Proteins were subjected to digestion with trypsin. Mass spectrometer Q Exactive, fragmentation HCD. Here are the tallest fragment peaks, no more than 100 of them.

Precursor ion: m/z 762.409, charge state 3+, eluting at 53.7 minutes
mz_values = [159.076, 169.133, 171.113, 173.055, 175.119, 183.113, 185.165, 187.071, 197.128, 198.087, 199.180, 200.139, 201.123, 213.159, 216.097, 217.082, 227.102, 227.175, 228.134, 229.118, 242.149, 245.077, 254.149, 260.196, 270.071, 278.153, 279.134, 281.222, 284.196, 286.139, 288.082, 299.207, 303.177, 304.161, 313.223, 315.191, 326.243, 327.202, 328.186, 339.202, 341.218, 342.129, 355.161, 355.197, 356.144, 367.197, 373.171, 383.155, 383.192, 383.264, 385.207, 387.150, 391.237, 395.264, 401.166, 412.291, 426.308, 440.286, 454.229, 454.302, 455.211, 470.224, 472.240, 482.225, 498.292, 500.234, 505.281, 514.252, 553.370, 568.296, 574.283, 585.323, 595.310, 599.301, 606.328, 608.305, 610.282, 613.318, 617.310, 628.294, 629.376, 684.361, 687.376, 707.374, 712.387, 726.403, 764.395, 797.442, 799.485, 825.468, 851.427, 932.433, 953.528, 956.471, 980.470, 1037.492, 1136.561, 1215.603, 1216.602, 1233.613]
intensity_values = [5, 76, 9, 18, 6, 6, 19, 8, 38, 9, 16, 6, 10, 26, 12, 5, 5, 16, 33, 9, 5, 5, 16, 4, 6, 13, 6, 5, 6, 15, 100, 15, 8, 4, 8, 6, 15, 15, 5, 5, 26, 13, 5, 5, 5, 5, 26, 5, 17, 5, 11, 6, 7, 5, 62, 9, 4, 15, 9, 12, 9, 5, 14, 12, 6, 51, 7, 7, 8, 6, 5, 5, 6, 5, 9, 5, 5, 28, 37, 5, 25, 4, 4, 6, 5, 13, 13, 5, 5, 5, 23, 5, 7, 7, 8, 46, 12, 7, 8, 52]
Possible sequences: no reliable match
Neutral mass: 2284.205 Da